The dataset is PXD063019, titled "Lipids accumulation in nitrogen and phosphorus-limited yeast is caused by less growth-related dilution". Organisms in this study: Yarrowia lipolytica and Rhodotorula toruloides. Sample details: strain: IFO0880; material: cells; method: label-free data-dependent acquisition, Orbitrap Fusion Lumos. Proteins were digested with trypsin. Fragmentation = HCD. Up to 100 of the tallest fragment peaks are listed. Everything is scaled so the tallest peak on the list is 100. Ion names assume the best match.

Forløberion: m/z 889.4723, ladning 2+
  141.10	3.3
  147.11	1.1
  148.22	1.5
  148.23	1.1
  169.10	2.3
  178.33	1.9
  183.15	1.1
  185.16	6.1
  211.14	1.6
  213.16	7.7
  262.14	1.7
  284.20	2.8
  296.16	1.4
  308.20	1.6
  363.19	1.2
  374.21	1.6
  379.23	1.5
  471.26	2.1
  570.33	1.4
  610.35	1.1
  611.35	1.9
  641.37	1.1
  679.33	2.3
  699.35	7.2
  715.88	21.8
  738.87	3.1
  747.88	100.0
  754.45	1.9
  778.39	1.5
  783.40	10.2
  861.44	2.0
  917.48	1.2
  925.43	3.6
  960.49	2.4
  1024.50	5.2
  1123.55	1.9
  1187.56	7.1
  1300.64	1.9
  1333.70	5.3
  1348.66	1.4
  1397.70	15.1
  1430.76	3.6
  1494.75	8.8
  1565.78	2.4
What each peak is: 147.11 -> y1; 262.14 -> y2; 363.19 -> y3; 679.33 -> y6; 778.39 -> y7; 925.43 -> y8; 1024.50 -> y9; 1187.56 -> y10; 1300.64 -> y11; 1397.70 -> y12; 699.35 -> y12²⁺; 1494.75 -> y13; 747.88 -> y13²⁺; 1565.78 -> y14; 783.40 -> y14²⁺; 213.16 -> b2; 284.20 -> b3; 754.45 -> b7; 861.44 -> y8-CH4SO; 960.49 -> y9-CH4SO; 1333.70 -> y12-CH4SO; 1430.76 -> y13-CH4SO; 715.88 -> y13-CH4SO²⁺; 738.87 -> y13-H2O²⁺; 185.16 -> a2; 141.10 -> int AP-CO; 169.10 -> int AP; 183.15 -> int PL-CO; 211.14 -> int PL; 308.20 -> int PPL; 374.21 -> int PLY; 379.23 -> int APPL; 471.26 -> int PPLY; 570.33 -> int PPLYV
Candidate: LVAPPLYVM[Oxidation]VTNTTDK
Assignment confidence: 99%
Other contenders: -
PTMs: oxidation on M9
Formula: C80H132N18O25S
Theoretical neutral mass: 1776.9332 Da
Mass error: -1.8 ppm
Measured neutral mass: 1776.930 Da